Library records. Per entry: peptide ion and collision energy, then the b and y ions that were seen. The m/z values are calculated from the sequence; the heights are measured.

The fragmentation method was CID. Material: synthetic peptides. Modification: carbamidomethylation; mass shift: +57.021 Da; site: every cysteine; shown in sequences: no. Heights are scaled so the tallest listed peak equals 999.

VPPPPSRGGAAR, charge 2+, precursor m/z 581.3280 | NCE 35
175.119	30	y1
197.128	40	b2
294.181	10	b3
431.236	50	y5
434.741	60	y9²⁺
483.267	539	y10²⁺
494.272	10	b11²⁺
531.794	999	y11²⁺
575.319	30	b6
731.420	30	b7
771.422	30	y8
868.475	150	y9
965.528	370	y10
987.537	110	b11

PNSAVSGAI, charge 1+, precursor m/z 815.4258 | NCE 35
299.135	190	b3
347.193	50	y4
370.172	240	b4
446.261	90	y5
469.241	549	b5
517.298	40	y6
556.273	250	b6
604.330	90	y7
613.294	160	b7
684.331	999	b8
718.373	20	y8

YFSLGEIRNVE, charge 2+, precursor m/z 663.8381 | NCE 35
247.129	39	y2
311.139	355	b2
361.172	39	y3
380.203	210	y6²⁺
398.171	184	b3
408.714	13	y7²⁺
465.256	118	y8²⁺
483.756	66	b8²⁺
508.772	210	y9²⁺
511.255	66	b4
517.273	447	y4
540.777	263	b9²⁺
568.277	118	b5
582.306	184	y10²⁺
590.311	920	b10²⁺
630.357	394	y5
697.319	131	b6
759.400	237	y6
810.403	131	b7
816.421	986	y7
929.505	315	y8
966.504	210	b8
1016.537	999	y9
1080.547	158	b9
1163.605	26	y10
1179.616	158	b10

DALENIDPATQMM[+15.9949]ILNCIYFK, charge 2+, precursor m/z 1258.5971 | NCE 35
429.198	33	b4
457.245	143	y3
543.241	88	b5
570.329	66	y4
656.325	329	b6
730.359	154	y5
738.856	11	y11²⁺
771.352	241	b7
789.380	33	y12²⁺
824.898	33	y13²⁺
844.402	428	y6
868.405	11	b8
873.425	198	y14²⁺
930.938	44	y15²⁺
939.442	121	b9
957.486	406	y7
987.480	33	y16²⁺
1040.490	132	b10
1044.502	154	y17²⁺
1070.570	198	y8
1109.023	99	y18²⁺
1165.565	110	y19²⁺
1168.548	143	b11
1201.084	44	y20²⁺
1217.606	252	y9
1299.589	77	b12
1348.646	318	y10
1446.624	88	b13
1476.705	263	y11
1559.708	176	b14
1577.752	263	y12
1648.790	44	y13
1672.792	132	b15
1745.842	999	y14
1786.835	55	b16
1860.869	538	y15
1946.866	22	b17
1973.953	44	y16

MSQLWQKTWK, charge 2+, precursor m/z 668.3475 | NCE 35
219.080	22	b2
333.192	166	y2
345.700	22	y5²⁺
347.138	144	b3
434.240	255	y3
438.740	11	y6²⁺
460.222	144	b4
495.282	44	y7²⁺
502.255	11	b8²⁺
559.311	166	y8²⁺
562.335	255	y4
595.295	55	b9²⁺
602.827	400	y9²⁺
646.302	544	b5
690.393	300	y5
774.360	122	b6
876.473	999	y6
902.455	55	b7
989.557	411	y7
1003.503	222	b8
1117.615	67	y8
1189.582	189	b9
1204.647	67	y9

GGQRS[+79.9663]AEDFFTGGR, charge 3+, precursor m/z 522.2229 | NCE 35
175.119	70	y1
195.608	20	y4²⁺
200.109	20	b4²⁺
232.140	50	y2
243.109	10	b3
269.143	80	y5²⁺
289.162	470	y3
342.677	110	y6²⁺
383.648	140	b7²⁺
390.210	999	y4
399.210	40	b4
400.190	70	y7²⁺
441.161	310	b8²⁺
464.712	30	y8²⁺
500.230	270	y9²⁺
514.695	340	b9²⁺
537.278	789	y5
566.208	50	b5
583.729	20	y10²⁺
588.229	320	b10²⁺
637.245	30	b6
638.753	380	b11²⁺
661.780	50	y11²⁺
667.264	40	b12²⁺
684.346	150	y6
695.775	50	b13²⁺
725.809	20	y12²⁺
754.320	10	y13²⁺
766.288	120	b7
799.373	120	y7
881.315	130	b8
1028.383	70	b9

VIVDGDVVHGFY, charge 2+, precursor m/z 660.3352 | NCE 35
213.160	160	b2
312.228	70	b3
386.171	20	y3
427.255	60	b4
484.277	20	b5
496.264	20	b10²⁺
523.230	130	y4
554.259	240	y10²⁺
569.798	370	b11²⁺
599.304	50	b6
610.801	40	y11²⁺
622.298	90	y5
698.372	60	b7
721.367	60	y6
797.440	80	b8
836.394	60	y7
893.415	200	y8
934.499	50	b9
991.521	40	b10
1008.442	420	y9
1107.510	999	y10
1138.589	290	b11
1220.595	20	y11